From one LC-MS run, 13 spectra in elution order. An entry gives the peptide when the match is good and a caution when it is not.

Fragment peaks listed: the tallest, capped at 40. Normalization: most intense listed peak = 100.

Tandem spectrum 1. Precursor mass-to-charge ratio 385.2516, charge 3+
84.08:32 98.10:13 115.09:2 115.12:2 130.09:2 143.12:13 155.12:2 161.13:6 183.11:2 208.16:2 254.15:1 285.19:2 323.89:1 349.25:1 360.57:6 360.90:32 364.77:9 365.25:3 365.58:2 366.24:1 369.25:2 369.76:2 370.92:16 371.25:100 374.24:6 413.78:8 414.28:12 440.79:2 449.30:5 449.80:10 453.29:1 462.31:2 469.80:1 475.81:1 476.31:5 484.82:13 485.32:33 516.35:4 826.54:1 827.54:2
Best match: no reliable match

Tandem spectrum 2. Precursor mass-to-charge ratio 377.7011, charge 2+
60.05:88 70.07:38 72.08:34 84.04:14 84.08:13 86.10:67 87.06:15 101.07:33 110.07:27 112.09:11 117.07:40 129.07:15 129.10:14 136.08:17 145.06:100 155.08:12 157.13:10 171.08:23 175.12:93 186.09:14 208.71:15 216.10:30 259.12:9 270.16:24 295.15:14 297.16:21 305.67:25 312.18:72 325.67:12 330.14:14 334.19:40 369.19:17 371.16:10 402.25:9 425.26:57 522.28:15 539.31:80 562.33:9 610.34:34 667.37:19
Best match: SGAHGAVR
Posterior probability: 80%
Fragment matches: 175.12 [y1 +R]; 402.25 [y4 +GAV]; 539.31 [y5 +H]; 270.16 [y5^2]; 610.34 [y6 +A]; 305.67 [y6^2]; 667.37 [y7 +G]; 334.19 [y7^2]; 145.06 [b2 +SG]; 216.10 [b3 +A]; 522.28 [y5-17]; 297.16 [y6-17^2]; 325.67 [y7-17^2]; 60.05 [a1]; 117.07 [a2]; 369.19 [precursor-17^2]; 101.07 [internal GA-28]; 129.07 [internal GA]; 72.08 [V immonium]; 110.07 [H immonium]; 112.09 [R-17 immonium]

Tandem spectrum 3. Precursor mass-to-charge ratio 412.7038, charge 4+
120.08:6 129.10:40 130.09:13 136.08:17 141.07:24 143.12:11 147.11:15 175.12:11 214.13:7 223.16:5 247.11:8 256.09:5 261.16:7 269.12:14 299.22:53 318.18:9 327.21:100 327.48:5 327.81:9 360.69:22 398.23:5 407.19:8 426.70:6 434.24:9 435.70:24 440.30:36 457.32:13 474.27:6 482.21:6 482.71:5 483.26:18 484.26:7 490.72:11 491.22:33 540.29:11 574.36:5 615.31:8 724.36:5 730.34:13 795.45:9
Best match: none found

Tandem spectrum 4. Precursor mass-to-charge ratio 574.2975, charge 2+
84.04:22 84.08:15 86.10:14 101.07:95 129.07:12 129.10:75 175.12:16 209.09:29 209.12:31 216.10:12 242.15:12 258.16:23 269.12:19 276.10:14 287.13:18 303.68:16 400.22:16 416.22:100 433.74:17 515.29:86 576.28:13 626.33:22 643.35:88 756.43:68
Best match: not identified

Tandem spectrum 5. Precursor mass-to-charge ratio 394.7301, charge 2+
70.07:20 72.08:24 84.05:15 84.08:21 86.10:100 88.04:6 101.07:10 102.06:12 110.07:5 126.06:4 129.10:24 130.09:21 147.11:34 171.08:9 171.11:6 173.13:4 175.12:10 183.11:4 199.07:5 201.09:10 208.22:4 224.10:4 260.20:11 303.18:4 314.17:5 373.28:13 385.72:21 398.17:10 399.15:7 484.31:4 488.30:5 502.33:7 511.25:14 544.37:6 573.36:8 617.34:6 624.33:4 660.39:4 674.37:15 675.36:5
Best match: QSAELLK
Posterior probability: 98%
Modifications: none
Precursor error: +2.1 ppm
Order not fixed by the main ion series: none
Fragment matches: 147.11 [y1 +K]; 260.20 [y2 +L]; 373.28 [y3 +L]; 502.33 [y4 +E]; 573.36 [y5 +A]; 660.39 [y6 +S]; 129.10 [y1-18]; 130.09 [y1-17]; 484.31 [y4-18]; 199.07 [b2-17]; 398.17 [b4-18]; 399.15 [b4-17]; 511.25 [b5-18]; 624.33 [b6-18]; 101.07 [a1]; 385.72 [precursor-18^2]; 201.09 [internal AE]; 314.17 [internal AEL]; 84.05 [E-18 immonium]; 84.08 [K-17 immonium]; 86.10 [L/I immonium]; 102.06 [E immonium]

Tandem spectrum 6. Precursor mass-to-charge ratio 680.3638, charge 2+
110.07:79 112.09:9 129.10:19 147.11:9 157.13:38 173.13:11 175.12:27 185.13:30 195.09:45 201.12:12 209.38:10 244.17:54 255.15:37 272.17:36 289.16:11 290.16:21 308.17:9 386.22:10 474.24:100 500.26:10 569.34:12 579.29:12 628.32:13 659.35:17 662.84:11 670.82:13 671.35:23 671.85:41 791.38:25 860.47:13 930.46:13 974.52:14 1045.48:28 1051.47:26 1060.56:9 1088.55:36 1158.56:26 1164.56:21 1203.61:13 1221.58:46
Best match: none found

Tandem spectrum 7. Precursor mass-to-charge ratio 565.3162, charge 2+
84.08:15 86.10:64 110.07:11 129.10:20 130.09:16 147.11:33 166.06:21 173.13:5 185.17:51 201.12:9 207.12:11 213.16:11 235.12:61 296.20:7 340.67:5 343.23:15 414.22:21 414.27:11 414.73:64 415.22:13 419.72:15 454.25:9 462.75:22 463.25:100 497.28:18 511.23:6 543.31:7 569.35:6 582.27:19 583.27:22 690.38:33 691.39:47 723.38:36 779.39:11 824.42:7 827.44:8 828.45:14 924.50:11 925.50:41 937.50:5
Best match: no reliable match

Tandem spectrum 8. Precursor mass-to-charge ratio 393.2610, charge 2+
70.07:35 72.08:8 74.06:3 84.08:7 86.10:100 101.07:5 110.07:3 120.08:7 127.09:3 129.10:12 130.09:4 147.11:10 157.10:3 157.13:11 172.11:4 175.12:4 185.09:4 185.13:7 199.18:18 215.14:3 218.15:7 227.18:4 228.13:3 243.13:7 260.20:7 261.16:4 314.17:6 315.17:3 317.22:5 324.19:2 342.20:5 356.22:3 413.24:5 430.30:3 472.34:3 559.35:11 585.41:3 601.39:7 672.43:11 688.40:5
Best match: LLEIVAK
Posterior probability: 85%
Modifications: none
Precursor error: +2.0 ppm
Order not fixed by the main ion series: none
Fragment matches: 147.11 [y1 +K]; 218.15 [y2 +A]; 317.22 [y3 +V]; 430.30 [y4 +I]; 559.35 [y5 +E]; 672.43 [y6 +L]; 227.18 [b2 +LL]; 356.22 [b3 +E]; 129.10 [y1-18]; 130.09 [y1-17]; 199.18 [a2]; 215.14 [internal LE-28]; 243.13 [internal LE]; 324.19 [internal EIV-18]; 342.20 [internal EIV]; 413.24 [internal EIVA]; 72.08 [V immonium]; 84.08 [K-17 immonium]; 86.10 [L/I immonium]

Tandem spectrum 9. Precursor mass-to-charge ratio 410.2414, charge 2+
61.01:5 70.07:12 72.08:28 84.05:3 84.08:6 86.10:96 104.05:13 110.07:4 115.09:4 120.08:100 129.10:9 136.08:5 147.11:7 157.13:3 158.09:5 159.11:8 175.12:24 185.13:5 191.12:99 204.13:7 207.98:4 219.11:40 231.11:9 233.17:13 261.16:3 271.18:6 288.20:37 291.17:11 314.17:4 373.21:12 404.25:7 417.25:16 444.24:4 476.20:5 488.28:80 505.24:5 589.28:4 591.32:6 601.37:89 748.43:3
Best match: AFIAELR
Posterior probability: 95%
Modifications: none
Precursor error: +3.9 ppm
Order not fixed by the main ion series: none
Fragment matches: 175.12 [y1 +R]; 288.20 [y2 +L]; 417.25 [y3 +E]; 488.28 [y4 +A]; 601.37 [y5 +I]; 748.43 [y6 +F]; 219.11 [b2 +AF]; 158.09 [y1-17]; 271.18 [y2-17]; 191.12 [a2]; 157.13 [internal IA-28]; 185.13 [internal IA]; 233.17 [internal FI-28]; 261.16 [internal FI]; 314.17 [internal IAE]; 84.05 [E-18 immonium]; 86.10 [L/I immonium]; 120.08 [F immonium]

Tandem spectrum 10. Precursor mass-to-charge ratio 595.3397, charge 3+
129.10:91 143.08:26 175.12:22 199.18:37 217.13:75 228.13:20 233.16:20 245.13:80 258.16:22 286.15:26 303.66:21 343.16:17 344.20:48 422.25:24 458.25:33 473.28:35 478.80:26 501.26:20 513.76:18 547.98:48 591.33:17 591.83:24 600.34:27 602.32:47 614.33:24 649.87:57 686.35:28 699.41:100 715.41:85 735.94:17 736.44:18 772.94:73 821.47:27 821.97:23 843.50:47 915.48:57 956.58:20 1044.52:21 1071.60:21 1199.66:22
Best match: unassigned

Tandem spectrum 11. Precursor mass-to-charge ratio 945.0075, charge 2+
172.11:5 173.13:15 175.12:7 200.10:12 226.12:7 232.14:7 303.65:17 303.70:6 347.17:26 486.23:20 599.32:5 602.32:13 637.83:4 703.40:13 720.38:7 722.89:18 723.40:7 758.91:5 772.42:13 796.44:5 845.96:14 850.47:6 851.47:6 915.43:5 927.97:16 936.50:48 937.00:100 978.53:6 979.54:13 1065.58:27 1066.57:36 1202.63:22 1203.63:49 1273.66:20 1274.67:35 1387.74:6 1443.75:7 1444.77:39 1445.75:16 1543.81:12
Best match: unknown

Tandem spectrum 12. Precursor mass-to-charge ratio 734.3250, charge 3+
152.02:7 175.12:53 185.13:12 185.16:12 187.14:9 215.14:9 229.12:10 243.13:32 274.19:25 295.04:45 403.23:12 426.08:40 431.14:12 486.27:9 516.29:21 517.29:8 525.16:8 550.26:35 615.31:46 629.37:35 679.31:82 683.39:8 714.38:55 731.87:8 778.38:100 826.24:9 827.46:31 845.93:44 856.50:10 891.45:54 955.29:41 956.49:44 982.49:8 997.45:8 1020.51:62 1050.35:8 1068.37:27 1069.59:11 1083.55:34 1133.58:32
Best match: no confident match

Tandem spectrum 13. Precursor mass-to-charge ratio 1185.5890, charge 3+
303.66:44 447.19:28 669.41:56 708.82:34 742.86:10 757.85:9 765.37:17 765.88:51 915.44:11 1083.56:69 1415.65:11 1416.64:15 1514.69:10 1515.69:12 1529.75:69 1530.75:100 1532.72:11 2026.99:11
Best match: TVDFMHALAEGGADVIELGVPFSDPMADGPVIQR
Posterior probability: 60%
Fragment matches: 669.41 [y6]; 1083.56 [y10]; 1529.75 [y14]; 765.37 [y14^2]; 915.44 [b8]; 1415.65 [b14]; 1514.69 [b15 +V]; 757.85 [b15^2]; 447.19 [internal PFSD]; 1515.69 [b15+i]; 1530.75 [y14+i]

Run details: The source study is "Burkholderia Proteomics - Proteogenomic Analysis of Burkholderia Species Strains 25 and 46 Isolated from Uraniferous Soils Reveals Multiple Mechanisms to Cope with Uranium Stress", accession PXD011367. Biological source: Burkholderia sp. H5.7(2011). Conditions of this sample: strain: SRS-46; genome: SAMN08567954; material: cells; treatment: untreated (no uranium); dose: 0 µM uranium; time: 1 day; medium: 4 M medium with 0.04% yeast extract. Cleavage enzyme: trypsin. Mass spectrometer used: Q Exactive.